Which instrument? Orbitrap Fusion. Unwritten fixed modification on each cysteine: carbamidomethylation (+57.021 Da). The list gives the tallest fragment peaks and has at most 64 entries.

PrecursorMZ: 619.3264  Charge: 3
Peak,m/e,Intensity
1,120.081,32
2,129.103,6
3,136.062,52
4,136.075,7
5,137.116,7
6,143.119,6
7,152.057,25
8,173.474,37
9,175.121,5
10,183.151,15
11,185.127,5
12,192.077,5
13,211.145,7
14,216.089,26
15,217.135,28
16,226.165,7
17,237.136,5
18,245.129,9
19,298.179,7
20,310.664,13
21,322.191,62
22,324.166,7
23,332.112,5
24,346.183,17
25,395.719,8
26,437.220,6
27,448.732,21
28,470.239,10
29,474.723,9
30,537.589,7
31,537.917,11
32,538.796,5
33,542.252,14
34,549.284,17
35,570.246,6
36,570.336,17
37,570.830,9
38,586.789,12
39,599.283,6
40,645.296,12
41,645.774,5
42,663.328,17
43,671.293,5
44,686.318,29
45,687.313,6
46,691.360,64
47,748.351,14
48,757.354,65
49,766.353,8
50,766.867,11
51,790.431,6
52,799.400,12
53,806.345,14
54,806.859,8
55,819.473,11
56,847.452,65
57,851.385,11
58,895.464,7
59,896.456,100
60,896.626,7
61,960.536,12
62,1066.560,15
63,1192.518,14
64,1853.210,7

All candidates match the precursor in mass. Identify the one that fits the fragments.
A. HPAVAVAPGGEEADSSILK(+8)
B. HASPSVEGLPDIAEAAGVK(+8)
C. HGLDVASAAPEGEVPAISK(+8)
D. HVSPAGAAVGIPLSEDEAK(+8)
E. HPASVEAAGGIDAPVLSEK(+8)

D, peptide HVSPAGAAVGIPLSEDEAK(+8).

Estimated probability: 99%
Assigned peaks: 226.165 -> y2; 470.239 -> y4; 599.283 -> y5; 686.318 -> y6; 799.400 -> y7; 896.456 -> y8; 448.732 -> y8 2+; 1066.560 -> y10; 237.136 -> b2; 324.166 -> b3; 549.284 -> b6; 310.664 -> b7 2+; 691.360 -> b8; 346.183 -> b8 2+; 790.431 -> b9; 395.719 -> b9 2+; 847.452 -> b10; 960.536 -> b11; 137.116 -> y1-H2O; 298.179 -> internal PLS; 332.112 -> internal SED; 542.252 -> internal PLSED; 671.293 -> internal PLSEDE; 687.313 -> y6 13C